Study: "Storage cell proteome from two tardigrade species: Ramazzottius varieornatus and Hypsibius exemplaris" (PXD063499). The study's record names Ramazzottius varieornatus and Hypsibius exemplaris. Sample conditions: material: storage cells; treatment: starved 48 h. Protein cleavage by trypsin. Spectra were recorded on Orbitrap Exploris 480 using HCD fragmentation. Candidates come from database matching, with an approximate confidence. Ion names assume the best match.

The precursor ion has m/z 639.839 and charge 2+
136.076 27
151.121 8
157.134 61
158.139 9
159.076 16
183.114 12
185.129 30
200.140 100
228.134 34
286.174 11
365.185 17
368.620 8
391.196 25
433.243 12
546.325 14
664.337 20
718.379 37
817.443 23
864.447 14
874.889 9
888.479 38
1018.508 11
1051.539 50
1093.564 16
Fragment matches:
| m/z | ion |
|---|---|
| 200.140 | a(2) |
| 1051.539 | y(10) |
| 888.479 | y(9) |
| 718.379 | y(7) |
| 228.134 | b(2) |
| 136.076 | Imm-Y |
| 391.196 | b(3) |
| 817.443 | y(8) |
| 159.076 | int TG |
| 546.325 | y(5) |
| 433.243 | y(4) |
Peptide matches: {"NIYAVGDITGQK": 0.99}
Monoisotopic mass: 1277.6616 Da | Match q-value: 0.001 | Species: Hypsibius exemplaris | Observed mass: 1277.663 Da